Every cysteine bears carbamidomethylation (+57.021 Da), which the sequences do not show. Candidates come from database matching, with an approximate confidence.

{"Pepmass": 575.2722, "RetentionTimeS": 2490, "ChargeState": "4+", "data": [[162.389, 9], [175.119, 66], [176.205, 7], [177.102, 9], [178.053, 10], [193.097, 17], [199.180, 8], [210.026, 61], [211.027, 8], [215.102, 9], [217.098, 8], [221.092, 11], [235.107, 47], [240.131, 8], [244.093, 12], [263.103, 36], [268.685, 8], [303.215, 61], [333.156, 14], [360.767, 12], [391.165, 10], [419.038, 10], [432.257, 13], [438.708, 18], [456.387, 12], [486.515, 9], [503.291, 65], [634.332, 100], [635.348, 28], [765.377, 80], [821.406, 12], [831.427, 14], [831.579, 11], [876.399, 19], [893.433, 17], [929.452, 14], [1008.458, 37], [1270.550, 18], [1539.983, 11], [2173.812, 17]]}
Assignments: y1 = 175.119, y2 = 303.215, y3 = 432.257, y4 = 503.291, y5 = 634.332, y6 = 765.377, y7 = 893.433, y8 = 1008.458, y10 = 1270.550, b2 = 221.092, b8 = 929.452, y7-NH3 = 876.399, y7-NH3++ = 438.708, a2 = 193.097, internal VD = 215.102, internal DF-CO = 235.107, internal DQ = 244.093, internal DF = 263.103, internal FNA = 333.156
Best hit: YGFTKFNAVDFDQMMAEKR 0.99
Formula: C103H152N26O30S2
Calculated monoisotopic mass: 2297.0609 Da
Share of listed intensity explained: 70%
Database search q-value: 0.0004
Protein: 60S ribosomal protein L10 (RL10, C0H7L1)
Position in protein: 218-236
Taxon: Salmo salar

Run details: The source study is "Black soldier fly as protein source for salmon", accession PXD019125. Sample origin: Salmo salar. Sample details: material: skin mucus; time: 7 weeks of feeding. The peptides result from digestion with trypsin. The instrument was Q Exactive, and the fragmentation method was HCD.